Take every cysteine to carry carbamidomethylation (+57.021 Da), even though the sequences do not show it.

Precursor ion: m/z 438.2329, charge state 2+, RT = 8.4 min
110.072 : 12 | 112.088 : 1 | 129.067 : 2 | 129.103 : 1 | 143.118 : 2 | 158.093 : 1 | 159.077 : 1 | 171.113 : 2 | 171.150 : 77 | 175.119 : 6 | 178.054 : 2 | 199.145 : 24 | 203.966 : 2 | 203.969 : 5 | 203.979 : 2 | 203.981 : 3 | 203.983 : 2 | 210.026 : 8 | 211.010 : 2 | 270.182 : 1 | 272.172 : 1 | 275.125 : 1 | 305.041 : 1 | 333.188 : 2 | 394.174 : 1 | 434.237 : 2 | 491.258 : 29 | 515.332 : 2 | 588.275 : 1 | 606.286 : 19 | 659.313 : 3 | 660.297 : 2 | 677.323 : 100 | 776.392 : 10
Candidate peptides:
1. VVADGTGTR [0.99]
Mods: none; Theoretical neutral mass: 874.4508 Da; Taxon: Homo sapiens; Residues the ladder does not order: G7-T8
Marked peaks: 112.088 immonium R-NH3, 143.118 internal VA-CO, 158.093 y1-NH3, 159.077 internal GT, 171.113 internal VA, 171.150 a2, 175.119 y1, 199.145 b2, 270.182 b3, 333.188 y3, 434.237 y4, 491.258 y5, 588.275 y6-H2O, 606.286 y6, 659.313 y7-H2O, 660.297 y7-NH3, 677.323 y7, 776.392 y8

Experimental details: The analysed material came from Homo sapiens. The digest was prepared with trypsin. Spectra were acquired by HCD fragmentation.